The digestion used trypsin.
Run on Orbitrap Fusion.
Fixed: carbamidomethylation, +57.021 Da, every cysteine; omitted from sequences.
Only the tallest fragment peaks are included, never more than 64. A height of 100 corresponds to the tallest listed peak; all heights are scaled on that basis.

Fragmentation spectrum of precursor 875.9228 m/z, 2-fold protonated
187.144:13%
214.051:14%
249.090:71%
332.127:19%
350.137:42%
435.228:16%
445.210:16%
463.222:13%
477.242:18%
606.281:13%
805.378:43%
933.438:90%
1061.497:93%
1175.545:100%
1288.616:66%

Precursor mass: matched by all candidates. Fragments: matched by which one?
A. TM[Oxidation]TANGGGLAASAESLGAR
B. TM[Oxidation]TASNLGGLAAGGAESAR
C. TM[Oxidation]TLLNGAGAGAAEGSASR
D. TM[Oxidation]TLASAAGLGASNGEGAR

It's C: TM[Oxidation]TLLNGAGAGAAEGSASR.

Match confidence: 99%
Assignments: 1175.545 y14+, 1061.497 y13+, 933.438 y11+, 249.090 b2+, 1288.616 y15+, 805.378 y9+, 350.137 b3+, 332.127 b3-H2O+, 477.242 y5+, 435.228 a4+, 445.210 b4-H2O+, 606.281 y6+, 463.222 b4+